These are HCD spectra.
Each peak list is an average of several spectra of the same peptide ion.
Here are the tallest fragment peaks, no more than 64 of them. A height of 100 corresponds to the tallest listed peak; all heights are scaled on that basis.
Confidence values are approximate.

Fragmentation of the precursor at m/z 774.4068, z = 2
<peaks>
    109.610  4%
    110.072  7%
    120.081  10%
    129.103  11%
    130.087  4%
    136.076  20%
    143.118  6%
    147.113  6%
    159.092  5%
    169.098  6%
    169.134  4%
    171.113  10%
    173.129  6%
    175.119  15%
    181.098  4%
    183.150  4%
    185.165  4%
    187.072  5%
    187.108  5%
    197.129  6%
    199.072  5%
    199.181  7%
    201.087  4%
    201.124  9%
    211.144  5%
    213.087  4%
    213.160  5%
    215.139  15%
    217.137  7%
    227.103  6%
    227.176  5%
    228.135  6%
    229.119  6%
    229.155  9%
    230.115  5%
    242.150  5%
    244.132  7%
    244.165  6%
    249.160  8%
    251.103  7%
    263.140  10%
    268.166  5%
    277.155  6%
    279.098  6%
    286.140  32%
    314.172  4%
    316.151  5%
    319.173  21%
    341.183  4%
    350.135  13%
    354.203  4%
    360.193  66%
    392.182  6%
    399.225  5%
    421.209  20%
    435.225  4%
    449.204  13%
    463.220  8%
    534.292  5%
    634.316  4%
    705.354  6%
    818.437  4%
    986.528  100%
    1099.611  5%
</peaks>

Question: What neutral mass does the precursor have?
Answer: Mass (neutral) 1546.799 Da, computed as (m/z − 1.00728) × 2.

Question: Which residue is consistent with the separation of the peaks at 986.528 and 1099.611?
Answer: Gap 113.083: leucine or isoleucine (L/I), residue mass 113.084.

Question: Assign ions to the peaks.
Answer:
136.076 → imm Y
143.118 → a2
171.113 → b2
175.119 → y1
286.140 → b3
316.151 → int(TVD)
319.173 → y3
350.135 → int(ADY)
392.182 → int(DYI)
421.209 → a4
449.204 → b4
463.220 → int(ADYI)
634.316 → y6
705.354 → y7
818.437 → y8
986.528 → y10
1099.611 → y11

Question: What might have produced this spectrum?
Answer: VADYIPALATVDGSR - confident, 99%

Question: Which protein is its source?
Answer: Glutaminase 2 (glsA2, P0A6W0), residues 26 to 40.